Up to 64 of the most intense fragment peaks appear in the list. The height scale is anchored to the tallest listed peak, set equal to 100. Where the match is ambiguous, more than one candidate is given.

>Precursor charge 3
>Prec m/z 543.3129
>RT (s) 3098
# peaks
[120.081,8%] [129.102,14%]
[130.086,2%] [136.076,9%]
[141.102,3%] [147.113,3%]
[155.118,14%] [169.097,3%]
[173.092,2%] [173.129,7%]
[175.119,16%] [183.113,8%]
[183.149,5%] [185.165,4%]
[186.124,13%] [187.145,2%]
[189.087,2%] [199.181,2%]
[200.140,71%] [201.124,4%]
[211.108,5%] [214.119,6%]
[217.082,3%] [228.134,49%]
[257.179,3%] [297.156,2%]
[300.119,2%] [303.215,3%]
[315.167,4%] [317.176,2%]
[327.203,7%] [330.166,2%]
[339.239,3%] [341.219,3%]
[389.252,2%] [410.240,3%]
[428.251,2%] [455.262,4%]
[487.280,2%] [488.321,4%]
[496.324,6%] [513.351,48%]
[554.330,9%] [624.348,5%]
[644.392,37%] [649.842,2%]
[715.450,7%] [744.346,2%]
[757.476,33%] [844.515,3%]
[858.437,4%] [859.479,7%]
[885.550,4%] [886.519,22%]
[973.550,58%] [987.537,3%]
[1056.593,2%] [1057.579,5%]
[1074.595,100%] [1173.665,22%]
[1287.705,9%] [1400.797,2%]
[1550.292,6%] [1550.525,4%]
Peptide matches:
1. (cam)-AVINVTSEIMPLKR - 0.65
Precursor neutral mass: 1626.917 Da
Peak annotations: y1 175.119 | y2 303.215 | y4 513.351 | y4++ 257.179 | y5 644.392 | y6 757.476 | y7 886.519 | y8 973.550 | y8++ 487.280 | y9 1074.595 | y10 1173.665 | y11 1287.705 | y12 1400.797 | b2 228.134 | b3 341.219 | b4 455.262 | b5 554.330 | y4-NH3 496.324 | y9-H2O 1056.593 | y9-NH3 1057.579 | a2 200.140 | internal-VT-CO 173.129 | internal-VT-H2O 183.113 | internal-NV-CO 186.124 | internal-TS 189.087 | internal-VT 201.124 | internal-NV 214.119 | internal-SE 217.082 | internal-NVT-H2O 297.156 | internal-NVT 315.167 | internal-VIN 327.203 | internal-SEI 330.166 | internal-PLK 339.239 | internal-INVT 428.251

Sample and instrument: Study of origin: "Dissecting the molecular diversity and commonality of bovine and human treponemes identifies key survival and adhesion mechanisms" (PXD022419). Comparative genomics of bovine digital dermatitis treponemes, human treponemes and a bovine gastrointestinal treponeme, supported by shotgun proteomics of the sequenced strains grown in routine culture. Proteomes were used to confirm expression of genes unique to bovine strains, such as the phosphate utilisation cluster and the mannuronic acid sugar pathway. Sample details: organism: Treponema phagedenis; material: cell pellet. The peptides come from proteins digested with trypsin. For these measurements the instrument was Q Exactive.